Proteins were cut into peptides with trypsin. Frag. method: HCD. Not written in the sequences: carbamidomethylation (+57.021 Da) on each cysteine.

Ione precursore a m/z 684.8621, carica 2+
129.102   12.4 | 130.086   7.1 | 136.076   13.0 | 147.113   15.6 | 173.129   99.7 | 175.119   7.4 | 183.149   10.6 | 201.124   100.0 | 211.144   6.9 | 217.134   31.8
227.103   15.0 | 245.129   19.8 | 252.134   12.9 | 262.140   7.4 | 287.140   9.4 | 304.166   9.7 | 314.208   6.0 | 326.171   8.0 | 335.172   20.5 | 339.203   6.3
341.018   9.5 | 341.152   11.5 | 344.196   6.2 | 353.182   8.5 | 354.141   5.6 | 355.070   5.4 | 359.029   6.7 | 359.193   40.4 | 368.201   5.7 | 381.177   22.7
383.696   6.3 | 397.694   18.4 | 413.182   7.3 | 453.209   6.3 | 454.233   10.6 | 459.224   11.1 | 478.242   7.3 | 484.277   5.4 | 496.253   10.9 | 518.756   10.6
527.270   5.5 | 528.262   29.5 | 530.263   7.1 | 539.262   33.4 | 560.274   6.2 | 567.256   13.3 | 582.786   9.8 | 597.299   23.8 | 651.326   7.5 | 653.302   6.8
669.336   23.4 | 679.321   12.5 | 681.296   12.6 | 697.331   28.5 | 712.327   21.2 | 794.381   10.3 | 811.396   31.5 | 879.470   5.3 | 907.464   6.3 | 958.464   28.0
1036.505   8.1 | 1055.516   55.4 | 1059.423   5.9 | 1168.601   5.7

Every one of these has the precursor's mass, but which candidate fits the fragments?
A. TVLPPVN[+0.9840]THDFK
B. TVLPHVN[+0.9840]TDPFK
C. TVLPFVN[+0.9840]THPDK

Pick C, TVLPFVN[+0.9840]THPDK.

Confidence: confident, 99%
Peaks accounted for: y1 147.113, y2 262.140, y3 359.193, y4 496.253, y5 597.299, y6 712.327, y7 811.396, y8 958.464, y9 1055.516, y9(2+) 528.262, y10 1168.601, b2 201.124, b3 314.208, y1-H2O 129.102, y1-NH3 130.086, y4-H2O 478.242, a2 173.129, LP-CO internal 183.149, LP internal 211.144, PF-CO internal 217.134, PF internal 245.129, PFV internal 344.196, N[+0.9840]TH internal 354.141, VN[+0.9840]TH internal 453.209, PFVN[+0.9840] internal 459.224, PFVN[+0.9840]T internal 560.274, PFVN[+0.9840]TH internal 697.331